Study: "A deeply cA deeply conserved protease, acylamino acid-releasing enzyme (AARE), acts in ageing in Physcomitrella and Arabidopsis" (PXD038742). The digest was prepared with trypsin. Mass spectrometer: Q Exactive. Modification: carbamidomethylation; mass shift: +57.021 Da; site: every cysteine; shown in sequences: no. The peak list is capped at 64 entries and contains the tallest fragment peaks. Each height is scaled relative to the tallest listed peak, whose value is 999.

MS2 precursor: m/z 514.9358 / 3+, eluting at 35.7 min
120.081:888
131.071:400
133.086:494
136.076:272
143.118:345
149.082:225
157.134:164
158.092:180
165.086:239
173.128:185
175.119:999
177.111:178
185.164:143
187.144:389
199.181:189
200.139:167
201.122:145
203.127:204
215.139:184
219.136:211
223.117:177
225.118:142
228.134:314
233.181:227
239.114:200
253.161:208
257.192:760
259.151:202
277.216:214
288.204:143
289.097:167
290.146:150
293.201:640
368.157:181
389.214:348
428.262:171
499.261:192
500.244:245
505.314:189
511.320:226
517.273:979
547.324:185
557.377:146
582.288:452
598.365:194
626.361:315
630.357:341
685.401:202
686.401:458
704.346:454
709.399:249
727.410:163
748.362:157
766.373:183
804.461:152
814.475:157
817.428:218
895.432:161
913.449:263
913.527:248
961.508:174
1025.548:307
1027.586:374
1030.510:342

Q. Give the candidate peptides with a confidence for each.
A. TLTHEPSFIQVDR - 99%

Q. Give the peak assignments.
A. y(1) 175.119, y(2) 290.146, y(3) 389.214, y(4) 517.273, y(5) 630.357, y(8) 961.508, b(2) 215.139, b(5) 582.288, b(7) 766.373, b(8) 913.449, y(1)-NH3 158.092, y(4)-H2O 499.261, y(4)-NH3 500.244, b(7)-H2O 748.362, b(8)-H2O 895.432, a(2) 187.144, int. THE 368.157, immonium F 120.081

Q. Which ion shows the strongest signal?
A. The annotation at m/z 175.119 is y(1), which stands for the last residue (R), charge 1+.

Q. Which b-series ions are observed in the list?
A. b2, b5, b7 and b8.

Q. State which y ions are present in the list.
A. y1, y2, y3, y4, y5 and y8.

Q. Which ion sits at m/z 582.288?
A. m/z: 582.288 | Ion: b(5) | Description: the first 5 residues (TLTHE), charge 1+